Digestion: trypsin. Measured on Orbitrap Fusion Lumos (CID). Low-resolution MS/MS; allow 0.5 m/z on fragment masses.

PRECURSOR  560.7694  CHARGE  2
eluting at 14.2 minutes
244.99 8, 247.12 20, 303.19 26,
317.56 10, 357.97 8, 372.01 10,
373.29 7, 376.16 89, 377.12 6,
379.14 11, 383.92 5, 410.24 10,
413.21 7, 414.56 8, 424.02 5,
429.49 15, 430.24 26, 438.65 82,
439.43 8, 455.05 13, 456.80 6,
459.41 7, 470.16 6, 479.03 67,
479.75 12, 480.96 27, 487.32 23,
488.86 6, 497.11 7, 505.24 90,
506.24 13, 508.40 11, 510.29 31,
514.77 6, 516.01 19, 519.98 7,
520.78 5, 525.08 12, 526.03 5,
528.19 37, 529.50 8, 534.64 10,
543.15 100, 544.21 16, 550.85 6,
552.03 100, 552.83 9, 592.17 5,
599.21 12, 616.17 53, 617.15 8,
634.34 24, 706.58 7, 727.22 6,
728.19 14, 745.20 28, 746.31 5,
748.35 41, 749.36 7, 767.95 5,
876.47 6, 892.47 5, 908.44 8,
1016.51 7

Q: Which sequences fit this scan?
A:
1) DEQNEEK[+229.1629], very strong, 98%

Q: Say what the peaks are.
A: [(552.03, "prec-H2O++"), (505.24, "y2"), (376.16, "y1"), (438.65, "y5++"), (616.17, "b5"), (748.35, "y4"), (745.20, "b6"), (634.34, "y3"), (487.32, "y2-H2O or b4"), (728.19, "b6-NH3"), (506.24, "y2 isotope"), (599.21, "b5-NH3"), (244.99, "b2"), (617.15, "b5 isotope"), (749.36, "y4 isotope"), (377.12, "y1 isotope"), (470.16, "b4-NH3"), (876.47, "y5"), (727.22, "b6-H2O"), (746.31, "b6 isotope")]